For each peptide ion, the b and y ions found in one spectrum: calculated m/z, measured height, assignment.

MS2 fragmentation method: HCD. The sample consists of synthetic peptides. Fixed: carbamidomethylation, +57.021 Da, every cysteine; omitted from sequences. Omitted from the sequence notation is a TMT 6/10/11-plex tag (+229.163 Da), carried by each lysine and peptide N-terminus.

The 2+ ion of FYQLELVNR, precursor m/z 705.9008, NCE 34
175.1190=670 [y1] 289.1619=110 [y2] 377.2386=630 [b1] 388.2303=100 [y3]
501.3144=640 [y4] 540.3019=360 [b2] 630.3569=180 [y5] 668.3605=550 [b3]
743.4410=260 [y6] 781.4446=340 [b4] 871.4996=270 [y7] 910.4872=1000 [b5]
1023.5712=560 [b6] 1034.5629=550 [y8] 1122.6396=250 [b7] 1236.6826=200 [b8]

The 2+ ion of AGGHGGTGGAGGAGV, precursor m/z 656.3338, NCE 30
175.1077=50 [y2] 246.1448=20 [y3] 301.2073=10 [b1] 303.1663=10 [y4]
360.1878=50 [y5] 384.2035=30 [b7++] 412.7143=30 [b8++] 415.2502=20 [b3]
431.2249=20 [y6] 441.2250=240 [b9++] 476.7435=350 [b10++] 488.2463=30 [y7]
505.2543=350 [b11++] 533.7650=1000 [b12++] 545.2678=40 [y8] 552.3091=150 [b4]
569.2836=800 [b13++] 597.7943=480 [b14++] 609.3306=50 [b5] 646.3155=20 [y9]
666.3521=50 [b6] 703.3369=10 [y10] 760.3584=30 [y11] 767.3998=50 [b7]
824.4212=50 [b8] 881.4427=40 [b9] 952.4798=70 [b10] 1009.5013=20 [b11]
1066.5227=20 [b12]

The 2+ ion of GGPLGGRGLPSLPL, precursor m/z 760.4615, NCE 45
132.1019=20 [y1] 229.1547=1000 [y2] 287.1917=210 [b1] 342.2387=20 [y3]
344.2131=260 [b2] 412.7506=160 [b7++] 441.2659=180 [b3] 497.8034=70 [b9++]
546.3298=50 [b10++] 554.3500=310 [b4] 589.8458=170 [b11++] 611.3714=180 [b5]
617.3693=30 [y13++] 646.3878=40 [b12++] 668.3929=160 [b6] 824.4940=60 [b7]
852.5302=10 [y8] 881.5154=30 [b8] 909.5516=10 [y9] 1079.6571=10 [y11]
1091.6523=30 [b10] 1176.7100=40 [y12] 1178.6843=50 [b11] 1233.7313=70 [y13]
1291.7684=30 [b12]

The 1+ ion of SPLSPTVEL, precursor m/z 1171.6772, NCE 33
317.2022=510 [b1] 527.3391=450 [b3] 558.3134=240 [y5] 614.3711=1000 [b4]
645.3454=50 [y6] 812.4716=210 [b6] 855.4822=170 [y8] 911.5400=230 [b7]
1040.5825=260 [b8]

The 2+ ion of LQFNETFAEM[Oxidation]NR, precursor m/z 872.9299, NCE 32
175.1190=350 [y1] 289.1619=180 [y2] 343.2543=1000 [b1] 436.1973=180 [y3]
471.3128=780 [b2] 565.2399=50 [y4] 618.3813=300 [b3] 636.2770=70 [y5]
732.4242=250 [b4] 861.4668=430 [b5] 884.3931=150 [y7] 962.5145=390 [b6]
1013.4357=50 [y8] 1109.5829=330 [b7] 1127.4786=110 [y9] 1180.6200=360 [b8]
1274.5470=150 [y10] 1309.6626=430 [b9] 1402.6056=170 [y11] 1456.6980=30 [b10]
1570.7410=40 [b11]

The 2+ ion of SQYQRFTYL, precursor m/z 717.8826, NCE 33
132.1019=60 [y1] 295.1652=540 [y2] 317.2022=360 [b1] 396.2129=50 [y3]
445.2608=470 [b2] 446.7455=740 [b5++] 520.2798=220 [b6++] 570.8036=770 [b7++]
608.3242=410 [b3] 652.3353=1000 [b8++] 699.3824=150 [y5] 736.3827=390 [b4]
827.4410=80 [y6] 892.4838=40 [b5] 990.5043=170 [y7] 1118.5629=250 [y8]
1140.6000=60 [b7]

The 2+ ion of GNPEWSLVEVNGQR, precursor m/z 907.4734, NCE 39
175.1190=360 [y1] 287.1917=460 [b1] 303.1775=50 [y2] 360.1990=130 [y3]
401.2346=1000 [b2] 474.2419=130 [y4] 498.2874=100 [b3] 573.3104=420 [y5]
627.3300=570 [b4] 702.3529=130 [y6] 801.4213=170 [y7] 813.4092=230 [b5]
900.4413=330 [b6] 914.5054=150 [y8] 1001.5374=310 [y9] 1013.5254=270 [b7]
1112.5938=140 [b8] 1187.6167=390 [y10] 1241.6364=180 [b9] 1316.6593=70 [y11]
1340.7048=30 [b10] 1413.7122=420 [y12] 1527.7550=60 [y13] 1639.8278=50 [b13]

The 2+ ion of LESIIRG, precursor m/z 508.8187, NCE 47
232.1404=150 [y2] 343.2543=240 [b1] 345.2245=110 [y3] 458.3085=50 [y4]
471.3027=50 [b6++] 472.2969=600 [b2] 545.3406=250 [y5] 559.3289=1000 [b3]
672.4130=190 [b4] 674.3832=100 [y6] 785.4970=40 [b5]

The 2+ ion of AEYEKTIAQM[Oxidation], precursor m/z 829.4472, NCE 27
166.0532=40 [y1] 294.1118=70 [y2] 301.2073=40 [b1] 365.1489=70 [y3]
430.2499=100 [b2] 540.3105=60 [b5++] 590.8344=100 [b6++] 593.3132=60 [b3]
647.3764=460 [b7++] 682.8950=390 [b8++] 722.3558=80 [b4] 746.9242=1000 [b9++]
936.5386=60 [y6] 1079.6138=40 [b5] 1180.6614=60 [b6] 1228.6445=70 [y8]
1293.7455=90 [b7] 1364.7826=70 [b8]